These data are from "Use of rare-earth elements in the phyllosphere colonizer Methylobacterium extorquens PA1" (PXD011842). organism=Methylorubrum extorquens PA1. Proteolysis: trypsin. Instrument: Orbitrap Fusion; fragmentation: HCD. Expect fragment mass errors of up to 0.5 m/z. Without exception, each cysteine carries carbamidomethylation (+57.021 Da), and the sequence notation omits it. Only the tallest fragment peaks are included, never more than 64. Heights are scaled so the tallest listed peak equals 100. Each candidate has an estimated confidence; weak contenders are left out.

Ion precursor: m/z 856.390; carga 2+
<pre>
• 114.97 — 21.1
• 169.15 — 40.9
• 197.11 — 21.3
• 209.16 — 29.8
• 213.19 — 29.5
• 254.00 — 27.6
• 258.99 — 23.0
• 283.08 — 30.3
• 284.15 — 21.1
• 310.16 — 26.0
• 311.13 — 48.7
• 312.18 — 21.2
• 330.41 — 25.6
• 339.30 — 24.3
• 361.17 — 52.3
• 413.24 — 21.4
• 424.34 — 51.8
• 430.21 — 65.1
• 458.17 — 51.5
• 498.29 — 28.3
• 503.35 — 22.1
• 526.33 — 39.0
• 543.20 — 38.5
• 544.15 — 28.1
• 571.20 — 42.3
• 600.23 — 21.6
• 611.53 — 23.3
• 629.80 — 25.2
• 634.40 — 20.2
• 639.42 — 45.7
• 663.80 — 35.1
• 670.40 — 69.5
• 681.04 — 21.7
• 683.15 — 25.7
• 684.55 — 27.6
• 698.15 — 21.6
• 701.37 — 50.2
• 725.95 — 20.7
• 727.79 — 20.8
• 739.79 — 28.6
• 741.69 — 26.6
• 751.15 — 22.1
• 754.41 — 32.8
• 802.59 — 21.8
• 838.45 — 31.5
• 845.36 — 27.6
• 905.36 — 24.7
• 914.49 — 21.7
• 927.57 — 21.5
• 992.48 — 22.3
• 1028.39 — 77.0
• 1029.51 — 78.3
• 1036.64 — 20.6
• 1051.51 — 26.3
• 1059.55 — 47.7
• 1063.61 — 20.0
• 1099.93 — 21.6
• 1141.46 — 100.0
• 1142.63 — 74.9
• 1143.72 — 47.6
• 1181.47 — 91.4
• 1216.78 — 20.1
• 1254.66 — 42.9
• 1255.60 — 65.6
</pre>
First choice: FGGPVILNCDYDGER - 0.99
Modifications: only the fixed ones; Elemental formula: C74H110N20O25S; Monoisotopic mass: 1710.7672 Da; Intensity explained: 29%; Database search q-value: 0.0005
Ion assignments: y3+ 361.17, a5+ 430.21, b5+ 458.17, b6+ or y9++ 571.20, y5+ 639.42, b7+ 684.55, y12++ 725.95, y6+ or y13++ 754.41, y7+ 914.49, y8+ 1028.39, y9+ 1141.46, y9+ isotope 1142.63, y10+ 1254.66